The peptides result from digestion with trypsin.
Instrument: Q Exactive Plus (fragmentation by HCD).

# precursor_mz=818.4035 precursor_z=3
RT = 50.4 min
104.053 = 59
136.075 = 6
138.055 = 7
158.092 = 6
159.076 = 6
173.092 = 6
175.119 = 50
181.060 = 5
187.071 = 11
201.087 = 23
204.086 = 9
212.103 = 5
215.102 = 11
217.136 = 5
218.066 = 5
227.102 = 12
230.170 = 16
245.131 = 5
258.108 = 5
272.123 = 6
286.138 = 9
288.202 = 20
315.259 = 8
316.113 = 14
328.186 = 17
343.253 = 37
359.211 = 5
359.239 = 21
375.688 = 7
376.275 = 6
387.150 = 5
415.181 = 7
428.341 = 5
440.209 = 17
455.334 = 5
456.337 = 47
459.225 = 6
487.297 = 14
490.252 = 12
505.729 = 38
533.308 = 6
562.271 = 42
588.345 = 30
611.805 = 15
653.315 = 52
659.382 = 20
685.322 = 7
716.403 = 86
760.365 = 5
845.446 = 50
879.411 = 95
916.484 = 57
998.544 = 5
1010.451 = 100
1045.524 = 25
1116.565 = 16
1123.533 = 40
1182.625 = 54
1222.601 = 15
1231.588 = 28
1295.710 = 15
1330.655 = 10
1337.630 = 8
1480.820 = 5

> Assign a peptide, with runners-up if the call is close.
(tmt)-EMYPEMIVDAEAEGATQALR
How sure: near certain

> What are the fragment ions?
[(1010.451, "b6"), (879.411, "b5"), (716.403, "y7"), (104.053, "imm M"), (916.484, "y9"), (653.315, "b3"), (175.119, "y1"), (845.446, "y8"), (1123.533, "b7"), (588.345, "y5"), (1231.588, "y12"), (1045.524, "y10"), (201.087, "int(AE)"), (359.239, "y3"), (288.202, "y2"), (659.382, "y6"), (328.186, "int(IVD)"), (230.170, "tag ion"), (1116.565, "y11"), (1222.601, "b8"), (487.297, "y4"), (316.113, "int(DAE)"), (227.102, "int(PE)"), (490.252, "b2"), (215.102, "int(VD)"), (187.071, "int(DA)"), (1330.655, "y13"), (286.138, "int(VDA)"), (1337.630, "b9"), (685.322, "int(PEMIVD)"), (415.181, "int(VDAE)"), (459.225, "int(MIVD)"), (136.075, "imm Y"), (272.123, "int(AEA)"), (173.092, "int(AT)"), (159.076, "int(DA-CO)"), (158.092, "y1-NH3"), (245.131, "int(MI)"), (258.108, "int(AEG)"), (217.136, "int(MI-CO)"), (387.150, "int(DAEA)"), (359.211, "b1")]

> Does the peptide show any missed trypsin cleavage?
Zero.

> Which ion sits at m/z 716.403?
It is y7 at m/z 716.403: the last 7 residues (GATQALR), charge 1+.